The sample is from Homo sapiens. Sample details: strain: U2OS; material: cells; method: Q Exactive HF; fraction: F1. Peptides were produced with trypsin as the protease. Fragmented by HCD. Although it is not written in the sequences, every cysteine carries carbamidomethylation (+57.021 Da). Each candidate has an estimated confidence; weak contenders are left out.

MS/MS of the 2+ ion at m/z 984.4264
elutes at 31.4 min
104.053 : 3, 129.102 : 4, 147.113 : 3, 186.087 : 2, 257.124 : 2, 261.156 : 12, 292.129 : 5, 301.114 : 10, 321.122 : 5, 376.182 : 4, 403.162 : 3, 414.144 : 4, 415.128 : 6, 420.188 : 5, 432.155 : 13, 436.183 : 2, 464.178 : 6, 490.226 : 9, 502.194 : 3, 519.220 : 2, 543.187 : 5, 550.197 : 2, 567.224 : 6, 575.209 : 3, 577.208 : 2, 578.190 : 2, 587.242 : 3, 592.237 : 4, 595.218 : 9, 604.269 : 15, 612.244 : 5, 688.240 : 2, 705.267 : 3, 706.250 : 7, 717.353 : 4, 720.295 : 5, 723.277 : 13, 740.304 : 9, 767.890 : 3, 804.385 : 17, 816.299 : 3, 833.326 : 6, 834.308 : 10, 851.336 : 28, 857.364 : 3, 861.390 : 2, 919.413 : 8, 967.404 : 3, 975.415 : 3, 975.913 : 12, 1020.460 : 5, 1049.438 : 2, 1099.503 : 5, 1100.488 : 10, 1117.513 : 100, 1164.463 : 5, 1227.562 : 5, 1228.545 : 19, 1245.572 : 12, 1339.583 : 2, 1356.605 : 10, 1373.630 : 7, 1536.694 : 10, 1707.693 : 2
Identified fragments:
147.11  y1 +K
261.16  y2 +N
376.18  y3 +D
490.23  y4 +N
604.27  y5 +N
717.35  y6 +L
804.39  y7 +S
919.41  y8 +D
1020.46  y9 +T
1117.51  y10 +P
1245.57  y11 +Q
1373.63  y12 +Q
1536.69  y13 +Y
861.39  y15++ +GQ
432.16  b4
595.22  b5 +Y
723.28  b6 +Q
851.34  b7 +Q
1049.44  b9 +PT
1164.46  b10 +D
1707.69  b15
129.10  y1-H2O
587.24  y5-NH3
1099.50  y10-H2O
1100.49  y10-NH3
1227.56  y11-H2O
1228.55  y11-NH3
1356.61  y12-NH3
414.14  b4-H2O
415.13  b4-NH3
577.21  b5-H2O
578.19  b5-NH3
705.27  b6-H2O
706.25  b6-NH3
833.33  b7-H2O
834.31  b7-NH3
567.22  a5
975.42  parent-H2O++
975.91  parent-NH3++
186.09  internal GQ
257.12  internal QQ
292.13  internal QY
301.11  internal N[+0.9840]GQ
420.19  internal QYQ
464.18  internal N[+0.9840]GQY
104.05  imm. M
Interpretation: MN[+0.9840]GQYQQPTDSLNNDNK 98%
Modified residues: deamidation on N2
Elemental formula: C79H122N24O33S
Precursor mass error: +2.8 ppm
Backbone bonds with an ion: 14 of 16
Order not shown by the fragments: M1-N2, G3-Q4